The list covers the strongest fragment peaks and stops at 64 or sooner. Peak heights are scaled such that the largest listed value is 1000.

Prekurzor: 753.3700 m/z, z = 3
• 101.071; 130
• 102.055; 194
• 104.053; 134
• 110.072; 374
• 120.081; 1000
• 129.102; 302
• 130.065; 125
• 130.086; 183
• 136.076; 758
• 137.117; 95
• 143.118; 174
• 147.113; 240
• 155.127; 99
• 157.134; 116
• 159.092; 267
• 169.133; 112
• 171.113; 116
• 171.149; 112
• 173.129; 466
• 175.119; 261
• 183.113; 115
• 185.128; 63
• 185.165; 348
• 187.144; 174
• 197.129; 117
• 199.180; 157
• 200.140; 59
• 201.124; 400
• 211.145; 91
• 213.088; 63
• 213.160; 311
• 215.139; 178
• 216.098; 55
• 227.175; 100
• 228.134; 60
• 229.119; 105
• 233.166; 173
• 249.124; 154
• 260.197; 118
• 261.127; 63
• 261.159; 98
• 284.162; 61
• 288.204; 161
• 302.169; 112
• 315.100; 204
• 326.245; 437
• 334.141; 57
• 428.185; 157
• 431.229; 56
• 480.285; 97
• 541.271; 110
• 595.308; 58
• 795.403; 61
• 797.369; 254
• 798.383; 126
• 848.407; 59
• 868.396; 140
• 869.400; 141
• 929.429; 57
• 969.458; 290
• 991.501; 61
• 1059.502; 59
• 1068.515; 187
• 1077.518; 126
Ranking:
1) SLTFSPDSQ[+0.9840]LLVTASDDGYIK (0.95)
Mods: deamidation on Q9 | Elemental formula: C100H156N22O37 | Monoisotopic mass: 2257.1002 Da | Precursor error: -5.3 ppm | Share of listed intensity explained: 64% | Backbone bonds with an ion: 11 of 20 | Protein match: Superkiller complex protein 8 (SKIC8, Q9GZS3) | Position in protein: 195-215 | Organism: Homo sapiens | Precursor neutral mass: 2257.088 Da | Order not fixed by the main ion series: S1-L2, F4-L10, S15-D16, G18-Y19
Peak annotations: 120.081 = imm. F; 129.102 = y1-H2O; 130.086 = y1-NH3; 136.076 = imm. Y; 147.113 = y1; 173.129 = a2; 183.113 = b2-H2O; 185.165 = internal LV-CO; 187.144 = internal LT-CO; 197.129 = internal LT-H2O; 199.180 = internal LL-CO; 201.124 = b2; 213.088 = internal PD; 213.160 = internal LV; 215.139 = internal LT; 227.175 = internal LL; 249.124 = internal TF; 260.197 = y2; 284.162 = b3-H2O; 302.169 = b3; 326.245 = internal LLV; 431.229 = b4-H2O; 480.285 = y4; 595.308 = y5; 797.369 = y7; 868.396 = y8; 869.400 = y8 isotope; 969.458 = y9; 1059.502 = b10-H2O; 1068.515 = y10; 1077.518 = b10

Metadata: The sample under study is from Homo sapiens. Conditions of this sample: material: prostate tissue, FFPE radical prostatectomy; method: Super-SILAC spike-in standard, Q Exactive; extract: whole cell protein extract, FASP digest, SAX fractionation. Proteins were cut into peptides with trypsin. Fragmentation = HCD.